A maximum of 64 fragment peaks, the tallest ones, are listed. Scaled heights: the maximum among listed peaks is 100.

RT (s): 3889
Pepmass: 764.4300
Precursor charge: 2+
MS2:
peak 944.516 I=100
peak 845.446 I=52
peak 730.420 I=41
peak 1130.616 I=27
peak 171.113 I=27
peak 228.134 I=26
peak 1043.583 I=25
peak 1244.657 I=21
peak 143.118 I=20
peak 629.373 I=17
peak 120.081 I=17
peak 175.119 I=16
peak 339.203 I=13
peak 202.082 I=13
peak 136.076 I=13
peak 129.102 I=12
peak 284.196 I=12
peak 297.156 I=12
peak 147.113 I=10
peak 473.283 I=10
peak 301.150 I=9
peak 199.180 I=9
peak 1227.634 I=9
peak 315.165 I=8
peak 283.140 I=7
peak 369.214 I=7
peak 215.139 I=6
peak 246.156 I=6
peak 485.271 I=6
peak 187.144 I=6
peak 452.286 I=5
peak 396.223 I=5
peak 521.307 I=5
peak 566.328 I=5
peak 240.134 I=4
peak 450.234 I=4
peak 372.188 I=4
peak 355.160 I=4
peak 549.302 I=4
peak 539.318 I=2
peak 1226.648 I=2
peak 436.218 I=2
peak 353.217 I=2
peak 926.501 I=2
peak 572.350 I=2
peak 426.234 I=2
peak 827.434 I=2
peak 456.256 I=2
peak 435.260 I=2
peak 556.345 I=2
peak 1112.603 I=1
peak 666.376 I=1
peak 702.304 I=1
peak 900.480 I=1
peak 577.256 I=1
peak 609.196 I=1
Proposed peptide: GLLNSVVDTGVNLAR
Chance of being right: 0.99
Monoisotopic mass: 1526.8417 Da
Error: +2.5 ppm
Matched intensity: 77%
Bond coverage: 12 of 14
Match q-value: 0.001
Neutral mass: 1526.845 Da
Peptide ends: one end was not made by the enzyme
Order taken from the database: G1-L2, N12-L13
Ion assignments: [(175.119, "y1"), (246.156, "y2"), (473.283, "y4"), (572.350, "y5"), (629.373, "y6"), (730.420, "y7"), (845.446, "y8"), (944.516, "y9"), (1043.583, "y10"), (1130.616, "y11"), (1244.657, "y12"), (171.113, "b2"), (284.196, "b3"), (485.271, "b5"), (456.256, "y4-NH3"), (827.434, "y8-H2O"), (926.501, "y9-H2O"), (1112.603, "y11-H2O"), (1226.648, "y12-H2O"), (1227.634, "y12-NH3"), (566.328, "b6-H2O"), (666.376, "b7-NH3"), (143.118, "a2"), (202.082, "internal NS"), (228.134, "internal LN"), (283.140, "internal NSV-H2O"), (297.156, "internal LNS-H2O"), (301.150, "internal NSV"), (315.165, "internal LNS"), (372.188, "internal TGVN")]

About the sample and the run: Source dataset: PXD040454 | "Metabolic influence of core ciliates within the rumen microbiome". organism=Capra hircus. Recorded for this sample: material: rumen fluid. The peptides come from proteins digested with trypsin. Spectra were acquired on Q Exactive HF.